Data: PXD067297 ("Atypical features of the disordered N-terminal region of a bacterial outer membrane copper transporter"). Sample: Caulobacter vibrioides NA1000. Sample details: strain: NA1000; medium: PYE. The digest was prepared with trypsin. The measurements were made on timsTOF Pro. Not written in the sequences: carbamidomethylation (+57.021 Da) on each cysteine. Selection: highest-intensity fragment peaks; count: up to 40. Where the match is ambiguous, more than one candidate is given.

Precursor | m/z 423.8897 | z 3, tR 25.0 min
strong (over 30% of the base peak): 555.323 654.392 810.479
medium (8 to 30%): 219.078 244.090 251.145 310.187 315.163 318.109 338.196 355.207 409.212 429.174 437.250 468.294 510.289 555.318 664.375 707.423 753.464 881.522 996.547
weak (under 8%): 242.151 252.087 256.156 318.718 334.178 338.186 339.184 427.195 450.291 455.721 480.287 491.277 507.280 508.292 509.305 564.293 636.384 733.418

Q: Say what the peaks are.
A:
244.090 → int DAG
318.109 → int AMD
338.186 → y3-NH3
355.207 → y3
437.250 → int VSLH
468.294 → y4
555.323 → y5
564.293 → y11^2
636.384 → y6-H2O
654.392 → y6
753.464 → y7
810.479 → y8
881.522 → y9
996.547 → y10

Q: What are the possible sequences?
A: AAMDAGVVSLHAK [confident, 99%]

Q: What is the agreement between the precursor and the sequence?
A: theoretical_mz=423.8922; error=-5.8 ppm.

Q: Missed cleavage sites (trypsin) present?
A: Zero missed sites.